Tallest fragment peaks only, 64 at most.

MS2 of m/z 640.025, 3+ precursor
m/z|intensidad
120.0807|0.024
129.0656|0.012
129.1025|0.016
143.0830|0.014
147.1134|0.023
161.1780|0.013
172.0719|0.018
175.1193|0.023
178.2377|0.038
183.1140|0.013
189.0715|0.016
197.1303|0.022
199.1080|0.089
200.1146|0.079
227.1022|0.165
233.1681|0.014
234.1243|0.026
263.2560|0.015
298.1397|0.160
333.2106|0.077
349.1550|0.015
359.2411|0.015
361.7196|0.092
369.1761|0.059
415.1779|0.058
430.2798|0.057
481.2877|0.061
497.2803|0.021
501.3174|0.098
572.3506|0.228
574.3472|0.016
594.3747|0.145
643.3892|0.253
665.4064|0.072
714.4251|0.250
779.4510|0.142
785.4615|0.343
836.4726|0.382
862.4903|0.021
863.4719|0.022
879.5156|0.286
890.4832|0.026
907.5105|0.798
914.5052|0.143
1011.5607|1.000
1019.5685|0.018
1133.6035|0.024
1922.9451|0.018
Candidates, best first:
#1 (+43.01)-RPALLAGGGAPEAAAAAALAR: 85%
Mods: carbamylation on the N-terminus
Elemental formula: C82H140N28O25
Theoretical neutral mass: 1917.0544 Da
Backbone bonds with an ion: 17 of 20
Measured neutral mass: 1917.053 Da
Residues whose order the peaks leave open: P2-L4, L19-A20
Fragment ions: 175.1193 y1, 359.2411 y3, 430.2798 y4, 501.3174 y5, 572.3506 y6, 643.3892 y7, 714.4251 y8, 785.4615 y9, 914.5052 y10, 1011.5607 y11, 200.1146 b1, 481.2877 b4, 594.3747 b5, 665.4064 b6, 333.2106 b6++, 361.7196 b7++, 779.4510 b8, 836.4726 b9, 907.5105 b10, 1133.6035 b12, 497.2803 y11-H2O++, 890.4832 b10-NH3, 863.4719 b20-H2O++, 879.5156 a10, 129.0656 internal-AG, 143.0830 internal-AA, 172.0719 internal-GGG, 199.1080 internal-PE-CO, 227.1022 internal-PE, 298.1397 internal-APE, 369.1761 internal-APEA

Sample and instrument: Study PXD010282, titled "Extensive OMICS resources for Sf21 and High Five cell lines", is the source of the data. Organisms in this study: Spodoptera frugiperda and Trichoplusia ni. Recorded for this sample: strain: High Five; material: cells; extract: tryptic peptides, high pH reversed-phase prefractionated; method: MaxQuant Andromeda peak list, HCD FTMS. Peptides were generated by digestion with trypsin. Fragment peaks have been charge-reduced to 1+ wherever their charge could be determined.